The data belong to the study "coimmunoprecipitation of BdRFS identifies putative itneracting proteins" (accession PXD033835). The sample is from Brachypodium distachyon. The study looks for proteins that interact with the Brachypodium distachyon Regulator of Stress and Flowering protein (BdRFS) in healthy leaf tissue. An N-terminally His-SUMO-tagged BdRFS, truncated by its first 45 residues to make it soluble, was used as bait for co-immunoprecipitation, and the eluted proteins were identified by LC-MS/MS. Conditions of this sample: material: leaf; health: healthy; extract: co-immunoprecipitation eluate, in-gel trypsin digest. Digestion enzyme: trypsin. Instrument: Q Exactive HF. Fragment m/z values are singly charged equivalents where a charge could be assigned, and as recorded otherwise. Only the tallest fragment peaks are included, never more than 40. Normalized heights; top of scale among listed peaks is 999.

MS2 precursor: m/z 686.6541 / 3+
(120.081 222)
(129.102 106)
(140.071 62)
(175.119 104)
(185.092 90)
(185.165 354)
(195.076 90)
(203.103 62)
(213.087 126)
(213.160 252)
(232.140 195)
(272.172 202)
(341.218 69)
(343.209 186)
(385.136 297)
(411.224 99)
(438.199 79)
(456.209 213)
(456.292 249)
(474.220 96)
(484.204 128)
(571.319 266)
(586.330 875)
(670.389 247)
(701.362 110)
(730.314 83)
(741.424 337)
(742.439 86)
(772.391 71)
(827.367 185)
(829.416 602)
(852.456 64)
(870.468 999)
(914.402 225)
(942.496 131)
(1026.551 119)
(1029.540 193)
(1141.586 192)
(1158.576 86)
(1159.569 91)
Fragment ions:
* 175.119 = y1 +R
* 232.140 = y2 +G
* 730.314 = y6
* 827.367 = y7 +P
* 914.402 = y8 +S
* 129.102 = a2
* 120.081 = F immonium
ID: VGFVFREHGN(deam)SPGYYDGR - 80%
Neutral mass: 2056.940 Da